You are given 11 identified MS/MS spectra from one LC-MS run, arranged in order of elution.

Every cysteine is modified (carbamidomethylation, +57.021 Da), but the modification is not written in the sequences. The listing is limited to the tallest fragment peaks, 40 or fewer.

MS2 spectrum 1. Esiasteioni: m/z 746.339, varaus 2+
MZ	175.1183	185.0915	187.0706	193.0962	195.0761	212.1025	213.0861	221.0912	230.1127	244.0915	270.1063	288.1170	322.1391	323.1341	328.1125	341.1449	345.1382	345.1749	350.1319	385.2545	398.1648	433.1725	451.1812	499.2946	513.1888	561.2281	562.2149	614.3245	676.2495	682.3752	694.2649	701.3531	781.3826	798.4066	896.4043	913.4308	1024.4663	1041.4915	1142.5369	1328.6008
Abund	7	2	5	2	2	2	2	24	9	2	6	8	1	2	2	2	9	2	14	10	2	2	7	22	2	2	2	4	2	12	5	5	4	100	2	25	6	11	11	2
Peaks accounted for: y1 at 175.1183, y3 at 385.2545, y4 at 499.2946, y5 at 614.3245, y6 at 701.3531, y7 at 798.4066, y8 at 913.4308, y9 at 1041.4915, y10 at 1142.5369, y12 at 1328.6008, b2 at 221.0912, b3 at 350.1319, b4 at 451.1812, b6 at 694.2649, y7-NH3 at 781.3826, y8-NH3 at 896.4043, y9-NH3 at 1024.4663, b4-H2O at 433.1725, b5-H2O at 561.2281, b5-NH3 at 562.2149, b6-H2O at 676.2495, a2 at 193.0962, a3 at 322.1391, int(PS) at 185.0915, int(GE) at 187.0706, int(NP) at 212.1025, int(DP) at 213.0861, int(TQ) at 230.1127, int(QD) at 244.0915, int(GET-H2O) at 270.1063, int(GET) at 288.1170, int(QDP) at 341.1449, int(TQD) at 345.1382
Putative IDs:
* YGETQDPSDNPLR (confidence 99%)

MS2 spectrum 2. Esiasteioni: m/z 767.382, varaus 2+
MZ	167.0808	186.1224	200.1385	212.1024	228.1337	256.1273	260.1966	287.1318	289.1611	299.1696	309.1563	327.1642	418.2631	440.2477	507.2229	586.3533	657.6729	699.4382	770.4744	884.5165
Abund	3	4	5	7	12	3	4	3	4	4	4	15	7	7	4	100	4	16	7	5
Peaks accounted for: y2 at 260.1966, y4 at 418.2631, y6 at 586.3533, y7 at 699.4382, y8 at 770.4744, y9 at 884.5165, b4 at 287.1318, b3-H2O at 212.1024, int(PAS) at 256.1273, int(NAI) at 299.1696, int(PASA) at 327.1642, int(PASAI) at 440.2477
Putative IDs:
* GTAGTDM(ox)NAIPASAIK (confidence 90%)

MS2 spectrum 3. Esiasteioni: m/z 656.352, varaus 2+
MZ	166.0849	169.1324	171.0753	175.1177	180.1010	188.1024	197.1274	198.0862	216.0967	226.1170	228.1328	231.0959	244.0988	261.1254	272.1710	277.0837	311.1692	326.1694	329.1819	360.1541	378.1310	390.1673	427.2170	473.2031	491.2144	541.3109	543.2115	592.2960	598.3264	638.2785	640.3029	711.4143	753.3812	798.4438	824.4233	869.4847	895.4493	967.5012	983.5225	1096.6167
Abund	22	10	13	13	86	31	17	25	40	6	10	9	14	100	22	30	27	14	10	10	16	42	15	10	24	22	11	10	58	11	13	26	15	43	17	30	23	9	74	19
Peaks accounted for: y1 at 175.1177, y2 at 272.1710, y5 at 541.3109, y6 at 598.3264, y7 at 711.4143, y8 at 798.4438, y9 at 869.4847, y10 at 983.5225, y11 at 1096.6167, b2 at 216.0967, b3 at 329.1819, b2-H2O at 198.0862, b3-H2O at 311.1692, b8-H2O at 753.3812, a2 at 188.1024, int(GPA) at 226.1170, int(IN) at 228.1328
Putative IDs:
* NTINASLGPATPR (confidence 99%)

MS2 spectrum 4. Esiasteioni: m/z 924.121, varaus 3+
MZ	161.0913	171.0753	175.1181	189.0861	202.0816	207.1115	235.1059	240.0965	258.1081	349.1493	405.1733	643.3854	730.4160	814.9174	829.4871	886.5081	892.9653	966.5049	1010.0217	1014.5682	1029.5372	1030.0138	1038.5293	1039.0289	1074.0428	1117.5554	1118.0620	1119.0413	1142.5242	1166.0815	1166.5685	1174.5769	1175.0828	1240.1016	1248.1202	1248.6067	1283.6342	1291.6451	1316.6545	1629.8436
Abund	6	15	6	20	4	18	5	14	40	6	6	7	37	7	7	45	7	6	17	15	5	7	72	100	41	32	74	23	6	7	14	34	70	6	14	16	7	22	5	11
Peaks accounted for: y1 at 175.1181, y5 at 643.3854, y6 at 730.4160, y7 at 829.4871, y8 at 886.5081, y9 at 1014.5682, y16++ at 814.9174, y17++ at 892.9653, y18++ at 966.5049, y19++ at 1010.0217, y20++ at 1038.5293, y21++ at 1074.0428, y22++ at 1117.5554, y23++ at 1174.5769, y24++ at 1248.1202, y25++ at 1291.6451, b2 at 189.0861, b11 at 1142.5242, y20-H2O++ at 1029.5372, y20-NH3++ at 1030.0138, y23-NH3++ at 1166.0815, b2-H2O at 171.0753, b3-H2O at 258.1081, b4-H2O at 405.1733, a2 at 161.0913, int(NS) at 202.0816, int(SF-CO) at 207.1115, int(SF) at 235.1059, int(SFN) at 349.1493, y20++ isotope at 1039.0289, y22++ isotope at 1118.0620, y23++ isotope at 1175.0828
Putative IDs:
* STSFNSAGSFRPQSGSSAQGVSQINLR (confidence 99%)

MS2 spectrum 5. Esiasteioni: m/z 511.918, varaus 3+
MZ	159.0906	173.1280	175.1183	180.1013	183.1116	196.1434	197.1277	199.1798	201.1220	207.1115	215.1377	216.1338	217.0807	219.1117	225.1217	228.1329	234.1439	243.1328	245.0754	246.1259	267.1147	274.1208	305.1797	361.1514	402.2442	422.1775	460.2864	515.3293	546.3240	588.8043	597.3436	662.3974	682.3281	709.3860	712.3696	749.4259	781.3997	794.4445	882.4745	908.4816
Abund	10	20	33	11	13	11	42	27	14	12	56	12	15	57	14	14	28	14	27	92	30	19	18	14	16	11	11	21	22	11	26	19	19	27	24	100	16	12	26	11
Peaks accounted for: y1 at 175.1183, y4 at 460.2864, y5 at 597.3436, y6 at 712.3696, y8 at 882.4745, a2 at 267.1147
Putative IDs:
* YMDELGIDHVVSR (confidence 90%)

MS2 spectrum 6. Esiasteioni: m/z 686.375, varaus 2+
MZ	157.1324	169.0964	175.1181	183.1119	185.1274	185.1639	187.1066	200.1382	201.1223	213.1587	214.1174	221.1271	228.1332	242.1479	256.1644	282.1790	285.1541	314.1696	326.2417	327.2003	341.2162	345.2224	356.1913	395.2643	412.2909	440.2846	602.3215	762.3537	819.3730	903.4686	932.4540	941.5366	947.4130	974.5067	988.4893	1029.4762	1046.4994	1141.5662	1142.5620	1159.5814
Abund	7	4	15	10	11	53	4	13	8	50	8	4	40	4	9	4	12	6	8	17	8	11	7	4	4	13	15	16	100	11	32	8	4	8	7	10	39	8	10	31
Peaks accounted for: y1 at 175.1181, y3 at 345.2224, y6 at 602.3215, y7 at 762.3537, y8 at 819.3730, y9 at 932.4540, y10 at 1046.4994, y11 at 1159.5814, b2 at 213.1587, b3 at 326.2417, b4 at 440.2846, y10-NH3 at 1029.4762, y11-H2O at 1141.5662, y11-NH3 at 1142.5620, a2 at 185.1639, a4 at 412.2909, int(LN-CO) at 200.1382, int(LN) at 228.1332, int(NIG) at 285.1541, int(VLN) at 327.2003, int(LNI) at 341.2162
Putative IDs:
* IVLNIGCGAEAVR (confidence 99%)

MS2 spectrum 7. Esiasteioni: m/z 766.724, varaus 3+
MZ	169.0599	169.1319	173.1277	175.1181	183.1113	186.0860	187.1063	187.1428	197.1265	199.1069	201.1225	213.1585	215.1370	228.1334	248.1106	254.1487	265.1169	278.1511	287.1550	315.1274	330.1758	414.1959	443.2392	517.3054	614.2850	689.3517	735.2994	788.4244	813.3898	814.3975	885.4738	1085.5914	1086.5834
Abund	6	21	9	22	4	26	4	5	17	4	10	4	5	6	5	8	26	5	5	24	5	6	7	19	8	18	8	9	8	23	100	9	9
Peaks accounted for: y1 at 175.1181, y5 at 517.3054, y7 at 689.3517, y8 at 788.4244, y9 at 885.4738, y9++ at 443.2392, y11 at 1085.5914, b2 at 186.0860, b3 at 315.1274, b4 at 414.1959, b2-NH3 at 169.0599, int(VP-CO) at 169.1319, int(TV-CO) at 173.1277, int(TV-H2O) at 183.1113, int(TI-CO) at 187.1428, int(VP) at 197.1265, int(TV) at 201.1225, int(VI) at 213.1585, int(TI) at 215.1370, int(PVG) at 254.1487
Putative IDs:
* GQEVIDQDNTITVPVGDATLGR (confidence 90%)

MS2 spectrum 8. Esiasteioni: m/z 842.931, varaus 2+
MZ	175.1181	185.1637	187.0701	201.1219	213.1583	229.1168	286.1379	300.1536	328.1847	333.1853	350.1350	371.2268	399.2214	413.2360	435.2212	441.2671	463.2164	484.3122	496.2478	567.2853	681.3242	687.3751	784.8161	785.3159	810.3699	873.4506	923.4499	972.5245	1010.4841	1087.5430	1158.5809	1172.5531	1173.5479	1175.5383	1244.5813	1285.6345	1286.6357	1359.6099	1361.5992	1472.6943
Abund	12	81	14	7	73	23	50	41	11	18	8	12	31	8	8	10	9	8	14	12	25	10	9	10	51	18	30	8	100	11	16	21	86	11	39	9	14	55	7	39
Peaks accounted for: y1 at 175.1181, y3 at 333.1853, y4 at 496.2478, y5 at 567.2853, y6 at 681.3242, y7 at 810.3699, y8 at 923.4499, y9 at 1010.4841, y10 at 1173.5479, y11 at 1244.5813, y12 at 1359.6099, y13 at 1472.6943, b2 at 213.1583, b4 at 441.2671, a2 at 185.1637, int(DA) at 187.0701, int(SI) at 201.1219, int(LD) at 229.1168, int(LDA) at 300.1536, int(VLD) at 328.1847, int(DAY) at 350.1350, int(VLDA) at 399.2214, int(AYSI) at 435.2212, int(LDAY) at 463.2164
Putative IDs:
* LVLDAYSIENAYGTR (confidence 99%)

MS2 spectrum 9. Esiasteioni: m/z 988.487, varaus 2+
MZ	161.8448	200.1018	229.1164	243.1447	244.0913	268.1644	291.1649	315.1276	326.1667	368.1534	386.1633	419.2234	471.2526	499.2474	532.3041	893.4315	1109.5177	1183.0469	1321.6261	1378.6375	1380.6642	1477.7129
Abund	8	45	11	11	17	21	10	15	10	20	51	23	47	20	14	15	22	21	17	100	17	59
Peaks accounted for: y3 at 291.1649, y4 at 419.2234, y5 at 532.3041, y8 at 893.4315, y12 at 1321.6261, y13 at 1378.6375, y14 at 1477.7129, b3 at 200.1018, b5 at 386.1633, b6 at 499.2474, b5-H2O at 368.1534, a6 at 471.2526, int(DI) at 229.1164, int(GAD) at 244.0913, int(AGAD) at 315.1276
Putative IDs:
* AAGADIVGAEDLMETIQSGK (confidence 90%)

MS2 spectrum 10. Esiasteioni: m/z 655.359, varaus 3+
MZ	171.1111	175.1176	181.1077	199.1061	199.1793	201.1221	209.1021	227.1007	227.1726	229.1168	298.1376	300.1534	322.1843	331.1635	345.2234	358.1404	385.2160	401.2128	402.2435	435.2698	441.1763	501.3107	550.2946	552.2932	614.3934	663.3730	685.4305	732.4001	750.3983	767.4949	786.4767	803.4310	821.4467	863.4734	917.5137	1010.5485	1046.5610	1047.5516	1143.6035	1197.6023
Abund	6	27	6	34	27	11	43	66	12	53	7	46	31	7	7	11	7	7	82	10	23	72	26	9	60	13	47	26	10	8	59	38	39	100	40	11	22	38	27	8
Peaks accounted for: y1 at 175.1176, y3 at 345.2234, y4 at 402.2435, y5 at 501.3107, y6 at 614.3934, y7 at 685.4305, y8 at 786.4767, y9 at 917.5137, y10 at 1046.5610, y11 at 1143.6035, b2 at 209.1021, b3 at 322.1843, b4 at 435.2698, b5 at 550.2946, b6 at 663.3730, b8 at 821.4467, y4-NH3 at 385.2160, b7-H2O at 732.4001, b8-H2O at 803.4310, a2 at 181.1077, int(GL) at 171.1111, int(PE-CO) at 199.1061, int(LL-CO) at 199.1793, int(LS) at 201.1221, int(PE) at 227.1007, int(LL) at 227.1726, int(LD) at 229.1168, int(APE) at 298.1376, int(PEM) at 358.1404
Putative IDs:
* AHLLDLSAPEMTALVGGLR (confidence 99%)

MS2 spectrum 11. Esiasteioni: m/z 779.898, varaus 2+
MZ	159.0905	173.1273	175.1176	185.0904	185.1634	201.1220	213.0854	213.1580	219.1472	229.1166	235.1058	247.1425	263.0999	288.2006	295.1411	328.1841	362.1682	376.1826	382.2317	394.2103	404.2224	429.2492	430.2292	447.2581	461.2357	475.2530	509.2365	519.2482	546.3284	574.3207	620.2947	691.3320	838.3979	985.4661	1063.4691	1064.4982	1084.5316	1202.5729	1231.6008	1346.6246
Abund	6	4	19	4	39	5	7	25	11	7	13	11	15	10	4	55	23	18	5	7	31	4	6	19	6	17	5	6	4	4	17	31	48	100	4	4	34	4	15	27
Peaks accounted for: y1 at 175.1176, y3 at 404.2224, y4 at 519.2482, y5 at 620.2947, y6 at 691.3320, y7 at 838.3979, y8 at 985.4661, y9 at 1084.5316, y10 at 1231.6008, y11 at 1346.6246, b2 at 213.1580, b3 at 328.1841, b4 at 475.2530, b5 at 574.3207, a2 at 185.1634, a4 at 447.2581, a5 at 546.3284, int(LD-CO) at 201.1220, int(FV-CO) at 219.1472, int(LD) at 229.1166, int(DF-CO) at 235.1058, int(FV) at 247.1425, int(DF) at 263.0999, int(FF) at 295.1411, int(DFV) at 362.1682, int(LDF) at 376.1826, int(FVF) at 394.2103, int(DFVF) at 509.2365
Putative IDs:
* VLDFVFFATDTQR (confidence 99%)

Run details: Digest: trypsin. The instrument used was Q Exactive.